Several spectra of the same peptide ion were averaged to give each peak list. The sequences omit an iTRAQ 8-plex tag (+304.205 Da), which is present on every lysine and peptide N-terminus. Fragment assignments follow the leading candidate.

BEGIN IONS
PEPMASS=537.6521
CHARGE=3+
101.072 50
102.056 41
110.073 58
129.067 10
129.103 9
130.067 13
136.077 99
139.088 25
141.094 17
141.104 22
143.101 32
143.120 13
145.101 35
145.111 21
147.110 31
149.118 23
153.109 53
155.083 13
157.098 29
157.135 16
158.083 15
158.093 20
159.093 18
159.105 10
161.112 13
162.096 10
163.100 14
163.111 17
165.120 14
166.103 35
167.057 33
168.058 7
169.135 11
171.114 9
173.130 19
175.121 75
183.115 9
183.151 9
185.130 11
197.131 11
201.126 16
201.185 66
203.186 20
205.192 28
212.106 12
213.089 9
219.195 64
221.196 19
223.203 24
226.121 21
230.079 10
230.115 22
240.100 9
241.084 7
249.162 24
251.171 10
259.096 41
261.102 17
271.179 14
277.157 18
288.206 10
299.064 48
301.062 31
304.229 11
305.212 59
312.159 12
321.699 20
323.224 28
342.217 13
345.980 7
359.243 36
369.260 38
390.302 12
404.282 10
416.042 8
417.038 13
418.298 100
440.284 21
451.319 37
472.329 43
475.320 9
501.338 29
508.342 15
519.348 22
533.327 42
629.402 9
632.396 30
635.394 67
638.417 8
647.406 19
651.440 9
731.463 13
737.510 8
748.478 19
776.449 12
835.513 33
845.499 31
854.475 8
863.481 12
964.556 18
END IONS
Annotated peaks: y1 (175.121), y2 (288.206), y3 (359.243), y4 (472.329), y5 (635.394), y6 (748.478), y7 (835.513), y8 (964.556), b1 (418.298), b2 (519.348), b3 (647.406), b4 (776.449), b5 (863.481), y1-NH3 (158.093), y2-NH3 (271.179), y3-NH3 (342.217), y6-NH3 (731.463), b2-H2O (501.338), b3-H2O (629.402), a1 (390.302), immonium Q (101.072), immonium E (102.056), immonium Y (136.077), cleaved tag (305.212)
Sequences that fit:
* ITQESLYLALR, probability 99%
Modified residues: only the fixed ones
Elemental formula: C66[13C]7H123N18[15N]O21
Calculated mass: 1609.9346 Da
Backbone bonds with an ion: 10 of 10
From protein: Methionine aminopeptidase (map, P0AE18)
Taxon: Escherichia coli
Stretches of unproven order: none

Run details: The specimen is from Escherichia coli. MS2 fragmentation method: HCD.